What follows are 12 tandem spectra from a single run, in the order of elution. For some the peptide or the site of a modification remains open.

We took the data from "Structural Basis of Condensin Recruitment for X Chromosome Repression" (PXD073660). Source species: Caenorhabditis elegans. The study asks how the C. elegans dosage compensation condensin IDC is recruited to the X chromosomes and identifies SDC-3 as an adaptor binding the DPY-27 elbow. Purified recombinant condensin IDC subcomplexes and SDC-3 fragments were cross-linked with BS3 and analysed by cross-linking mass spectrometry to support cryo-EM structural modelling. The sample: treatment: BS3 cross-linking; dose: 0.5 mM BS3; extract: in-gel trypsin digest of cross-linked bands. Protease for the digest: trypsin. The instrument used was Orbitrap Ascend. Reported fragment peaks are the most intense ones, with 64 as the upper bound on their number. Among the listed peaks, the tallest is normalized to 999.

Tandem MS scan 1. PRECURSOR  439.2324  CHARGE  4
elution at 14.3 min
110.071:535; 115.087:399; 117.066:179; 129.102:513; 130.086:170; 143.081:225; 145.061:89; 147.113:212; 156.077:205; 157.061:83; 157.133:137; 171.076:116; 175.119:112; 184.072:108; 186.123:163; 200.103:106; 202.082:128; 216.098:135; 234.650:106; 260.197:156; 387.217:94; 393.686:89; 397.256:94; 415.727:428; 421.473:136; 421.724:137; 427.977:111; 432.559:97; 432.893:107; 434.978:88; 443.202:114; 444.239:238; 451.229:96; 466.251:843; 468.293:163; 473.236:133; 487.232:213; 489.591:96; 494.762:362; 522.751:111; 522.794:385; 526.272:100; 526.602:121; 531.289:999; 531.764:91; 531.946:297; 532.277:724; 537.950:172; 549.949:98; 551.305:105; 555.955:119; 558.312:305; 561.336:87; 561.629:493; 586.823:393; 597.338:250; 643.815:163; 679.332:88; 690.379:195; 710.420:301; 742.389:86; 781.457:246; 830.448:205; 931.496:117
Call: AAQEKHNH[Carbamidomethyl]ALEAHLK
Reliability: doubtful
Close rivals: AAQEKH[Carbamidomethyl]NHALEAHLK [doubtful]; AAQEK[Carbamidomethyl]HNHALEAHLK [doubtful]; AAQE[Carbamidomethyl]KHNHALEAHLK [doubtful]
Fragment ions, taking the likeliest candidate:
110.071 → immonium H
115.087 → a2
129.102 → y1-H2O
130.086 → y1-NH3
143.081 → b2
147.113 → y1
234.650 → y4++
260.197 → y2
397.256 → y3
421.473 → y14++++
421.724 → y14++++ isotope
434.978 → precursor-NH3++++
451.229 → LEAH internal
468.293 → y4
487.232 → b8++
522.751 → b9++
537.950 → y13+++
561.629 → y14+++
597.338 → y5
643.815 → b11++
679.332 → b12++
710.420 → y6
742.389 → y12++
781.457 → y7

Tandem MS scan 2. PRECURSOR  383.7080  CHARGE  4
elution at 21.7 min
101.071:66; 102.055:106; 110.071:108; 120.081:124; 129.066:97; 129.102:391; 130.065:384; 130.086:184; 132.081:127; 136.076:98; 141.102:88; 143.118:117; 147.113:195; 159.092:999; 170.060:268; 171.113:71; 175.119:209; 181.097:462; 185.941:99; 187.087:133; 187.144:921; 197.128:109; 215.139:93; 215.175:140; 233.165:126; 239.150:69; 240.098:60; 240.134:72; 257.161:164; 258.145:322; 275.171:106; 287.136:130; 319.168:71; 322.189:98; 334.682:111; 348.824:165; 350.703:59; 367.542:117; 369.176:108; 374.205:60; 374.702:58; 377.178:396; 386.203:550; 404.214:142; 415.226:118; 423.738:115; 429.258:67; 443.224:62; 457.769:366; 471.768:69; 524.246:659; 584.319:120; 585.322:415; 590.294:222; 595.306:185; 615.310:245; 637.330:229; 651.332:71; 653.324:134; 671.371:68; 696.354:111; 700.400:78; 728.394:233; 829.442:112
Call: TIKK[Carbamidomethyl]DEGIWEQK
Reliability: doubtful
Close rivals: TIK[Carbamidomethyl]KDEGIWEQK [doubtful]; TIKKD[Carbamidomethyl]EGIWEQK [doubtful]; TIKKDE[Carbamidomethyl]GIWEQK [doubtful]
Fragment ions, taking the likeliest candidate:
101.071 → immonium Q
102.055 → immonium E
129.102 → y1-H2O
130.086 → y1-NH3
147.113 → y1
159.092 → immonium W
187.144 → a2
197.128 → b2-H2O
215.139 → b2
257.161 → y2-H2O
258.145 → b6+++
275.171 → y2
287.136 → y4-NH3++
322.189 → b5++
386.203 → y3-H2O
404.214 → y3
415.226 → b7++
471.768 → b8++
590.294 → y4
829.442 → b7

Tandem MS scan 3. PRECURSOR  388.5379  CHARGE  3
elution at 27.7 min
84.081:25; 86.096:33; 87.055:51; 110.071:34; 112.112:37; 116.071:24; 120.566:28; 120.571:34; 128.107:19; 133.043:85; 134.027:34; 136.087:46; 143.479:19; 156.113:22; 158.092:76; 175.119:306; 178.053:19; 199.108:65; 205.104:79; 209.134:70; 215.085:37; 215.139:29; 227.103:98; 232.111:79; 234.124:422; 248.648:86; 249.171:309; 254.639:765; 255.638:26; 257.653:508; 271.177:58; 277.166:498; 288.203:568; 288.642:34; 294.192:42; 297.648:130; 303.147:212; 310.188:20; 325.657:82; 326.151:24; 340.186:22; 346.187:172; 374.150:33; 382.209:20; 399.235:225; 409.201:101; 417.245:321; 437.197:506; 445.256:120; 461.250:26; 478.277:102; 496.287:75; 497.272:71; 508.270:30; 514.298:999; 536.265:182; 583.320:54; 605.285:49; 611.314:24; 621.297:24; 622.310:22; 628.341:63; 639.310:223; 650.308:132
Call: [Delta:H(2)C(2)]-IHC[Carbamidomethyl]VNPEIR
Reliability: fairly confident
Monoisotopic mass: 1162.5917 Da | Cleavages seen: 7 of 8 | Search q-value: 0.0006
Fragment ions:
86.096 → immonium L/I
87.055 → immonium N
110.071 → immonium H
112.112 → a1
133.043 → immonium C(cam)
158.092 → y1-NH3
175.119 → y1
199.108 → PE-CO internal
227.103 → PE internal
248.648 → y4-H2O++
249.171 → a2
257.653 → y4++
271.177 → y2-NH3
277.166 → b2
288.203 → y2
325.657 → b5++
340.186 → PEI internal
374.150 → C[Carbamidomethyl]VN internal
399.235 → y3-H2O
409.201 → a3
417.245 → y3
437.197 → b3
496.287 → y4-H2O
497.272 → y4-NH3
508.270 → a4
514.298 → y4
536.265 → b4
611.314 → y5-NH3
622.310 → a5
628.341 → y5
650.308 → b5

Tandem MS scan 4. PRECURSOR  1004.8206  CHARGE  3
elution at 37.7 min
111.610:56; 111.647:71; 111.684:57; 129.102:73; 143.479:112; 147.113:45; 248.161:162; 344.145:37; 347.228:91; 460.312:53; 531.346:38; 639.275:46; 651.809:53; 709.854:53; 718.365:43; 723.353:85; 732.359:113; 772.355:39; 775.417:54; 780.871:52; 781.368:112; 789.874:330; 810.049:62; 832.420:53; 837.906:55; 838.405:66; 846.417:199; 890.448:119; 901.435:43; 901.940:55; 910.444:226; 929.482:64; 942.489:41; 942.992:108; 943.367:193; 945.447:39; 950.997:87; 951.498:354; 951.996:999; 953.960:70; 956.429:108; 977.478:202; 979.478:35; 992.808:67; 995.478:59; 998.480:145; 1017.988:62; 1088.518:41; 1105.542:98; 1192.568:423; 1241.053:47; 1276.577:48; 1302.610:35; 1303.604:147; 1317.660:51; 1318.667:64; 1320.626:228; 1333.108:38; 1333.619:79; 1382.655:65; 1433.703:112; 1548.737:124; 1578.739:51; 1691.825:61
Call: no peptide assigned

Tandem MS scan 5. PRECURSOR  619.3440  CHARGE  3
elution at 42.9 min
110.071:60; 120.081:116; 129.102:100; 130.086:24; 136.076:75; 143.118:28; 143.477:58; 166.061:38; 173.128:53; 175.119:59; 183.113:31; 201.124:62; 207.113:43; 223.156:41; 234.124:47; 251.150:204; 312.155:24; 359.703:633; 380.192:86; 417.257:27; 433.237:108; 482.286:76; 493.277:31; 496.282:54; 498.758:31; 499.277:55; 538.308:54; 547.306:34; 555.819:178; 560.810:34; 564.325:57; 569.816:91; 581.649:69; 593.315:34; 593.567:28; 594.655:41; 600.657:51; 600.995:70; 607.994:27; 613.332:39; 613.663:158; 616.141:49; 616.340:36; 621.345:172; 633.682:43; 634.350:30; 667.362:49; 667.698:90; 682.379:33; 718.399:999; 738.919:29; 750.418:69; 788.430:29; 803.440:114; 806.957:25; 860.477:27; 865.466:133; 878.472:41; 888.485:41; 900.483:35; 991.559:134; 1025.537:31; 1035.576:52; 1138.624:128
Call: LHELKEAGLFPGFK[Carbamidomethyl]GR
Reliability: leaning
Fragment ions:
110.071 → immonium H
120.081 → immonium F
175.119 → y1
223.156 → a2
251.150 → b2
359.703 → y6++
380.192 → b3
417.257 → y3
433.237 → y7++
493.277 → b4
496.282 → b9++
560.810 → b10-H2O++
564.325 → y4
569.816 → b10++
581.649 → y15+++
613.663 → precursor-NH3+++
621.345 → y5
682.379 → y12++
718.399 → y6
738.919 → y13++
750.418 → b6
803.440 → y14++
865.466 → y7
878.472 → b8
991.559 → b9
1035.576 → y9
1138.624 → b10

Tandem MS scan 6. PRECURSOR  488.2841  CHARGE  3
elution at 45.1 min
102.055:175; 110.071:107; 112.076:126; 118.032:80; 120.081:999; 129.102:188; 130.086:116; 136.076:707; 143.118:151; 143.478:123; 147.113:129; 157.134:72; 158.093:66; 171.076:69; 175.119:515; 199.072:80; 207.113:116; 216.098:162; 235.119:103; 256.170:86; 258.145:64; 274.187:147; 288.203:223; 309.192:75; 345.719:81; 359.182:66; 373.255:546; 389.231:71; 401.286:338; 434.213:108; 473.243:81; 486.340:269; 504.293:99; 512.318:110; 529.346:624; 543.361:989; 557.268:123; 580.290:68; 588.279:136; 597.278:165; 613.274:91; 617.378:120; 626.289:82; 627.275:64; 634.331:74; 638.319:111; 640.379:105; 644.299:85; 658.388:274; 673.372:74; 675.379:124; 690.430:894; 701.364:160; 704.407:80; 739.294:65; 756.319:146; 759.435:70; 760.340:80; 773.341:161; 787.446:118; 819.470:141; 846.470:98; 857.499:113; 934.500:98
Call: LPHLK[Formyl]STEQLLR
Reliability: fairly confident
Monoisotopic mass: 1461.8304 Da | Cleavages seen: 8 of 11 | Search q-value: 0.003
Fragment ions:
102.055 → immonium E
110.071 → immonium H
158.093 → y1-NH3
175.119 → y1
288.203 → y2
309.192 → b5++
401.286 → y3
504.293 → PHLK[Formyl] internal
512.318 → y4-NH3
529.346 → y4
617.378 → b5
640.379 → y5-H2O
658.388 → y5
675.379 → y11++
704.407 → b6
759.435 → y6
787.446 → b7-H2O
846.470 → y7
934.500 → b8

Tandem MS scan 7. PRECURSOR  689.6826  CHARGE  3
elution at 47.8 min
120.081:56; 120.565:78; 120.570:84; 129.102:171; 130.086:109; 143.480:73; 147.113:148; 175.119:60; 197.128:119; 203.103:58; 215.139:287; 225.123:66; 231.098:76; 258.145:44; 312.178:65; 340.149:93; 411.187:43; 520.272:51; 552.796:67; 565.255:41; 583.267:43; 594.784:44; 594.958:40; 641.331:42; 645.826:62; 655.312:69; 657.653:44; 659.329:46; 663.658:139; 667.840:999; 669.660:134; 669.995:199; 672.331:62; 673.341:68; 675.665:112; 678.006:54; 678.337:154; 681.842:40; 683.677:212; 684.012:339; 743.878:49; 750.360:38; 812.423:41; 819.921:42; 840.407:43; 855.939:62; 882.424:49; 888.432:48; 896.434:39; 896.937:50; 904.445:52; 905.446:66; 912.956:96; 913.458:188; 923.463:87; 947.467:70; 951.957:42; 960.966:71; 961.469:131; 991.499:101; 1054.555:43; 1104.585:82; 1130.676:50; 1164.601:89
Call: ELDALNRELQLTEASSQK and a sodium ion in place of a proton (+21.982 Da), position not fixed by the fragments
Reliability: fairly confident
Fragment ions:
129.102 → y1-H2O
130.086 → y1-NH3
147.113 → y1
215.139 → a2
225.123 → y4++
258.145 → y2-NH3
340.149 → b3-H2O
411.187 → b4-H2O
520.272 → y5
552.796 → y10++
683.677 → precursor-H2O+++
684.012 → precursor-NH3+++
750.360 → y7
812.423 → b7
819.921 → y14++
888.432 → b16-NH3++
896.937 → b16++
904.445 → y16-NH3++
912.956 → y16++
913.458 → y16++ isotope
951.957 → b17-H2O++
960.966 → b17++
961.469 → b17++ isotope
991.499 → y9
1104.585 → y10

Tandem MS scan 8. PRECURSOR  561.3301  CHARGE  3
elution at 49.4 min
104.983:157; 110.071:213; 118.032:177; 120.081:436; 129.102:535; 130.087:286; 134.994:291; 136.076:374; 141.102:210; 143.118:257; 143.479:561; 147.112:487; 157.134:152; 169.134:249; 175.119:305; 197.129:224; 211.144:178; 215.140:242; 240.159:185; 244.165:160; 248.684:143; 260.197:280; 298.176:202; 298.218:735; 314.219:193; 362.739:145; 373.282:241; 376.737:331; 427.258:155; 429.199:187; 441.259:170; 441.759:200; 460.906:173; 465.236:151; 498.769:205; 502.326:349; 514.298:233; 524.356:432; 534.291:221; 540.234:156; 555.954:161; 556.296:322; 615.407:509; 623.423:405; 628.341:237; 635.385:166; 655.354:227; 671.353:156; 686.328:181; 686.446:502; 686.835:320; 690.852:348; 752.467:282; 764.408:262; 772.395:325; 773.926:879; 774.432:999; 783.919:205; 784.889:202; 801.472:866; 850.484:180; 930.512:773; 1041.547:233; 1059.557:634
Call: [Carbamidomethyl]-KKPLVEEDALEILK
Reliability: tentative
Close rivals: KK[Carbamidomethyl]PLVEEDALEILK [doubtful]; K[Carbamidomethyl]KPLVEEDALEILK [doubtful]
Fragment ions, taking the likeliest candidate:
129.102 → y1-H2O
130.087 → y1-NH3
147.112 → y1
260.197 → y2
314.219 → b2
373.282 → y3
376.737 → b6++
427.258 → ALEI internal
429.199 → EDAL internal
441.259 → b7++
498.769 → b8++
502.326 → y4
524.356 → b4
534.291 → b9++
615.407 → y5
623.423 → b5
655.354 → b11++
686.446 → y6
752.467 → b6
801.472 → y7
930.512 → y8
1041.547 → y9-H2O
1059.557 → y9

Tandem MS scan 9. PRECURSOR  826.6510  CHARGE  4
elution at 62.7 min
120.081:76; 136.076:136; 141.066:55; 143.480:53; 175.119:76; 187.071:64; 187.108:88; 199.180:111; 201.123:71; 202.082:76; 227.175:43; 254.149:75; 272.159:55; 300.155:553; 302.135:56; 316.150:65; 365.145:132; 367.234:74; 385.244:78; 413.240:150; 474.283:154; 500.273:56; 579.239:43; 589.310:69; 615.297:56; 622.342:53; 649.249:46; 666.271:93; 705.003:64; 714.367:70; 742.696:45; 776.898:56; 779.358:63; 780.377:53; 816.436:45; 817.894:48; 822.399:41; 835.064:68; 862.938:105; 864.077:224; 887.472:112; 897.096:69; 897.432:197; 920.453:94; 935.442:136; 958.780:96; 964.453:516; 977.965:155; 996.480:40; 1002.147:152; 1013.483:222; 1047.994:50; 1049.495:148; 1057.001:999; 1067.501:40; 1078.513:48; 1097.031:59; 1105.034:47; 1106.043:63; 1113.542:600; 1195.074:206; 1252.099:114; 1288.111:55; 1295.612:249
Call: ADLLSDVSNYISADDTAH[Carbamidomethyl]DLKDANIDWLR
Reliability: tentative
Close rivals: ADLLSDVSNYISADDTAHD[Carbamidomethyl]LKDANIDWLR [doubtful]; ADLLSDVSNYISADDTAHDLK[Carbamidomethyl]DANIDWLR [doubtful]
Fragment ions, taking the likeliest candidate:
136.076 → immonium Y
175.119 → y1
187.071 → b2
187.108 → VS internal
199.180 → LL-CO internal
201.123 → LS internal
202.082 → SN internal
227.175 → LL internal
272.159 → a3
300.155 → b3
302.135 → SDV internal
316.150 → LSD internal
365.145 → SNY internal
385.244 → a4
413.240 → b4
474.283 → y3
500.273 → b5
589.310 → y4
615.297 → b6
622.342 → y10++
705.003 → y18+++
714.367 → b7
742.696 → y19+++
776.898 → y12++
816.436 → y6
822.399 → precursor-NH3++++
835.064 → y21+++
862.938 → y14++
864.077 → y22+++
887.472 → y7
897.096 → y23+++
897.432 → b9-H2O
920.453 → y15++
935.442 → y24+++
964.453 → y25+++
977.965 → y16++
1002.147 → y26+++
1013.483 → y17++
1047.994 → y18-H2O++
1057.001 → y18++
1078.513 → b10
1105.034 → y19-NH3++
1113.542 → y19++
1195.074 → y20++
1252.099 → y21++
1295.612 → y22++

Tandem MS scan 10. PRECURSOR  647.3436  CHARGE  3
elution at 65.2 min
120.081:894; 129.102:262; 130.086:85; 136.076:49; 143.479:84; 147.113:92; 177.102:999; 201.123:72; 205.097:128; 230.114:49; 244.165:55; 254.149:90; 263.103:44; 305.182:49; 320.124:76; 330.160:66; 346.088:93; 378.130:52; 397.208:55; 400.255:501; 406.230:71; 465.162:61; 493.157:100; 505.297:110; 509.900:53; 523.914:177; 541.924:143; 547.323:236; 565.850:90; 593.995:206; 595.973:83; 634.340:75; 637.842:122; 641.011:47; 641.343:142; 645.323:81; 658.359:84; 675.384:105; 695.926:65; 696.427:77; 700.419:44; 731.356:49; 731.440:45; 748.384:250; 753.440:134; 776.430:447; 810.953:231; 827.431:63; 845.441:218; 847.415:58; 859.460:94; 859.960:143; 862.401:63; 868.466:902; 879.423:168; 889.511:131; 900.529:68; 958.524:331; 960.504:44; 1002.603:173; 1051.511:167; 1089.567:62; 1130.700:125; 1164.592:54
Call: GFDDDFIKLLTQFPK[Formyl]K
Reliability: fairly confident
Monoisotopic mass: 1939.0091 Da | Cleavages seen: 12 of 15 | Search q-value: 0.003
Fragment ions:
120.081 → immonium F
129.102 → y1-H2O
130.086 → y1-NH3
147.113 → y1
177.102 → a2
205.097 → b2
230.114 → TQ internal
254.149 → PK[Formyl] internal
263.103 → FD internal
320.124 → b3
346.088 → DDD internal
378.130 → FDD internal
400.255 → y3
493.157 → FDDD internal
547.323 → y4
565.850 → y9++
641.343 → precursor-H2O+++
658.359 → y5-NH3
675.384 → y5
695.926 → y11++
696.427 → y11++ isotope
753.440 → y12++
776.430 → y6
810.953 → y13++
859.460 → y14-H2O++
859.960 → y14-NH3++
868.466 → y14++
889.511 → y7
1002.603 → y8
1051.511 → b9
1130.700 → y9
1164.592 → b10

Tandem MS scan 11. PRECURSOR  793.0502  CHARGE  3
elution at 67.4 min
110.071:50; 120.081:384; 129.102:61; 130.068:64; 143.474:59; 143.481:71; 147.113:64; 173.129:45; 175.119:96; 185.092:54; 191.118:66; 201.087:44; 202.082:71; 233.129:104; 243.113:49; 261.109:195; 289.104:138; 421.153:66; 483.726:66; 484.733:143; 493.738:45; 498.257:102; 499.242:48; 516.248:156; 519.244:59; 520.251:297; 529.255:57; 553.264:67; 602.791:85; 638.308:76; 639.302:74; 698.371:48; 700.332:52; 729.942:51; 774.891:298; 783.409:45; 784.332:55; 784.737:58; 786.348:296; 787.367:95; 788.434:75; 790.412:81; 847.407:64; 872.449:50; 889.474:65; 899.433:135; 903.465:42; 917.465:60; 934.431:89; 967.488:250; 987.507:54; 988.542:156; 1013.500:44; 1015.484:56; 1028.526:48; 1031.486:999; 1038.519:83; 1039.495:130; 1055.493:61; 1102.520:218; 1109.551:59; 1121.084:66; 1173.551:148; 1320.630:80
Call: [Delta:H(2)C(2)]-MMPLSAEISAFAAPSFFSAM[Oxidation]TK
Reliability: leaning
Fragment ions:
120.081 → immonium F
129.102 → y1-H2O
130.068 → a1
147.113 → y1
185.092 → PS internal
201.087 → AE internal
261.109 → a2
289.104 → b2
498.257 → PLSAE internal
499.242 → b4
516.248 → y9++
553.264 → y5
639.302 → b6-H2O
700.332 → y6
786.348 → b7
787.367 → precursor-NH3+++
847.407 → y7
899.433 → b8
934.431 → y8
967.488 → y9-CH4SO
1031.486 → y9
1038.519 → y10-CH4SO
1039.495 → b10-H2O
1102.520 → y10
1173.551 → y11
1320.630 → y12

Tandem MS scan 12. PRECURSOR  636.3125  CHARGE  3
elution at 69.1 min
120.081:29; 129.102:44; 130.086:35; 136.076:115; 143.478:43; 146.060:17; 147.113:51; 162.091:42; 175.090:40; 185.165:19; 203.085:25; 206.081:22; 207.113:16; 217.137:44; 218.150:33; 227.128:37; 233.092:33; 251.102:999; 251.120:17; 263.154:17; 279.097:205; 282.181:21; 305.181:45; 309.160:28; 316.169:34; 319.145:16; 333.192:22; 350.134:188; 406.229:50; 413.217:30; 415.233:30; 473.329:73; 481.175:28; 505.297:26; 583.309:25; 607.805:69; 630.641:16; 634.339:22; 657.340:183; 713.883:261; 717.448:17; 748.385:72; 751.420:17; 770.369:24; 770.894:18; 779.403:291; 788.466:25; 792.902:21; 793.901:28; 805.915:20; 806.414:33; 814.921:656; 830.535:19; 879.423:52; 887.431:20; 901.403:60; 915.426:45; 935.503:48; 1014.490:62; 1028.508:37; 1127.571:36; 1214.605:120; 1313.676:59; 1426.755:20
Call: unassigned